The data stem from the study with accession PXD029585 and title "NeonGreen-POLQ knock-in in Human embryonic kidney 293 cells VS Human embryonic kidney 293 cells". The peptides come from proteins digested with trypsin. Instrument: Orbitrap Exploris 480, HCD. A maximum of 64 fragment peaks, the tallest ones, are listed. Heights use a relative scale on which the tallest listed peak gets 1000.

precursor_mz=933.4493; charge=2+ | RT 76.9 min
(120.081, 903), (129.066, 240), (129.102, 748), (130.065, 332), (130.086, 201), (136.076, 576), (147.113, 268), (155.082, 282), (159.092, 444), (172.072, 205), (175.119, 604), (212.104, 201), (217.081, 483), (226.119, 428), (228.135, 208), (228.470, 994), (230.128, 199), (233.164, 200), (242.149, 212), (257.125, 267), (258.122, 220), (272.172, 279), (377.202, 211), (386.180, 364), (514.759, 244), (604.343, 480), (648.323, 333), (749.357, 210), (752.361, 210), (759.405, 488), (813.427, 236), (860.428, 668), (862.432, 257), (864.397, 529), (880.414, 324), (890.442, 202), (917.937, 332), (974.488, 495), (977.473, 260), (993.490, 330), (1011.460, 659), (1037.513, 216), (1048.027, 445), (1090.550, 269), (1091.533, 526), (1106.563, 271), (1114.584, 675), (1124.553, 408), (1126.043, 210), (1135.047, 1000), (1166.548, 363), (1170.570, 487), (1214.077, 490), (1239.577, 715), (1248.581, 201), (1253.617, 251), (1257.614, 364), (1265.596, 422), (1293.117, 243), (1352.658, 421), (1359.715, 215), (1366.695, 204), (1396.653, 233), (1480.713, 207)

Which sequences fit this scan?
WAQQLDLFTDAAETEK (confident, 99%)

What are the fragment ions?
120.081 is F immonium, 129.102 is y1-H2O, 1239.577 is y11, 1011.460 is y9, 864.397 is y8, 159.092 is W immonium, 1352.658 is y12, 1124.553 is y10, 386.180 is b3, 648.323 is y6, 147.113 is y1, 258.122 is b2, 377.202 is y3, 1480.713 is y13, 130.086 is y1-NH3, 230.128 is a2

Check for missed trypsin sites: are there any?
None present.

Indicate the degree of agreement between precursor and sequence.
theoretical_mz=933.4494; error=-0.1 ppm.